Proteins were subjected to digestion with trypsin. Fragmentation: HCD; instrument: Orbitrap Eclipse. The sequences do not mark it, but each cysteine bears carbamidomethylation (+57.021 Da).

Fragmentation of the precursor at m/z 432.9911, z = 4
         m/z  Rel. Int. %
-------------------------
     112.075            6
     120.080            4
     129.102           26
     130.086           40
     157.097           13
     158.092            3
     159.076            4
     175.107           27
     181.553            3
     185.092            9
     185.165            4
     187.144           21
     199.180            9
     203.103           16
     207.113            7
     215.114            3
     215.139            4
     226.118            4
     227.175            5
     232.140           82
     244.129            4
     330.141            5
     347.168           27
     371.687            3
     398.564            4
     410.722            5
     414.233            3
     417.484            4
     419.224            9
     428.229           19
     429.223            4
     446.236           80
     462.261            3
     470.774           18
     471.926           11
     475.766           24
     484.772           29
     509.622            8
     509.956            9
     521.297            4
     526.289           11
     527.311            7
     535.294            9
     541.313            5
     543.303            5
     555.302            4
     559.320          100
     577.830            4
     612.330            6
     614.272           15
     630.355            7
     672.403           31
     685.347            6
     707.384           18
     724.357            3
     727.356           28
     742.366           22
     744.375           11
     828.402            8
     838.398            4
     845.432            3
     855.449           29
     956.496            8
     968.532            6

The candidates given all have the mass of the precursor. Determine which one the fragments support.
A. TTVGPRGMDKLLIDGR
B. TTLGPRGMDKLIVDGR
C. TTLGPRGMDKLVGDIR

The answer is B.

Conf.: high, 99%
Assignments: 559.320 (y5+), 232.140 (y2+), 446.236 (y4+), 672.403 (y6+), 175.107 (a2+), 347.168 (y3+), 187.144 (int TL-CO), 428.229 (y4-H2O+), 707.384 (y13++), 203.103 (b2+), 471.926 (y13+++), 199.180 (int LI-CO), 185.092 (b2-H2O+), 509.956 (y14+++ 13C), 509.622 (y14+++), 685.347 (int PRGMDK), 541.313 (y5-H2O+), 543.303 (y15+++), 227.175 (int LI), 330.141 (y3-NH3+), 215.139 (int TL), 244.129 (int DK), 215.114 (y2-NH3+), 158.092 (y1-NH3+)